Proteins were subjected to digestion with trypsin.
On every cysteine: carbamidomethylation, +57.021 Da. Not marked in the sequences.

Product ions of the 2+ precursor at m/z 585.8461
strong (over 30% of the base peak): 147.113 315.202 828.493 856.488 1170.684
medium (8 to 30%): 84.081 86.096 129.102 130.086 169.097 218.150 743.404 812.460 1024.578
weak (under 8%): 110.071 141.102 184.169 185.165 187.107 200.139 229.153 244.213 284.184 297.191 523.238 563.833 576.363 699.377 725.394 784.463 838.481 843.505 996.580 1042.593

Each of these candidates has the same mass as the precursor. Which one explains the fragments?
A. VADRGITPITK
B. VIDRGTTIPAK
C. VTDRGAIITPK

B
Matched b and y ions stand at 2 for A, 7 for B and 2 for C.

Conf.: 0.99
Assignments:
- 1170.684: prec
- 315.202: y3
- 856.488: b8
- 828.493: a8
- 147.113: y1
- 743.404: b7
- 129.102: y1-H2O
- 86.096: immonium L/I
- 130.086: y1-NH3
- 1024.578: b10
- 84.081: immonium K-NH3
- 218.150: y2
- 169.097: internal-PA
- 996.580: a10
- 141.102: internal-PA-CO
- 297.191: y3-H2O
- 838.481: b8-H2O
- 725.394: b7-H2O
- 185.165: a2
- 843.505: y8
- 200.139: y2-H2O